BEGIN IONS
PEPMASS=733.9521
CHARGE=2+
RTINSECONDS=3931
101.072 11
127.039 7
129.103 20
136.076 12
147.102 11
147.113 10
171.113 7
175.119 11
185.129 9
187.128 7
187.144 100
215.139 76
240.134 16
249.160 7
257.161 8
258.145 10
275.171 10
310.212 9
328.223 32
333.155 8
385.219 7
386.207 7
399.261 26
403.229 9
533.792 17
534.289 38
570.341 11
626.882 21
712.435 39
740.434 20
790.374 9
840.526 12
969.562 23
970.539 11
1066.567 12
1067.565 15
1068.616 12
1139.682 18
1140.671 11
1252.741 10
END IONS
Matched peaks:
147.113 → y1 +K
275.171 → y2 +Q
403.229 → y3 +Q
712.435 → y6 +PLV
840.526 → y7 +K
969.562 → y8 +E
1139.682 → y10 +AV
570.341 → y10++
1252.741 → y11 +L
626.882 → y11++
215.139 → b2 +TI
328.223 → b3 +L
399.261 → b4 +A
129.103 → y1-H2O
257.161 → y2-H2O
258.145 → y2-NH3
385.219 → y3-H2O
386.207 → y3-NH3
310.212 → b3-H2O
187.144 → a2
171.113 → int. AV
185.129 → int. LA
101.072 → imm. Q
ID: TILAVEKPLVQQK, firm, 99%
Modified residues: none; Formula: C67H119N17O19; Monoisotopic mass: 1465.8868 Da; Precursor error: +1.9 ppm; Share of listed intensity explained: 69%; Bond coverage: 9 of 12; Residues the ladder does not order: T1-I2, P8-V10

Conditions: Sample from Chlamydomonas reinhardtii. Peptides were produced with trypsin as the protease. Acquired on Q Exactive HF with HCD.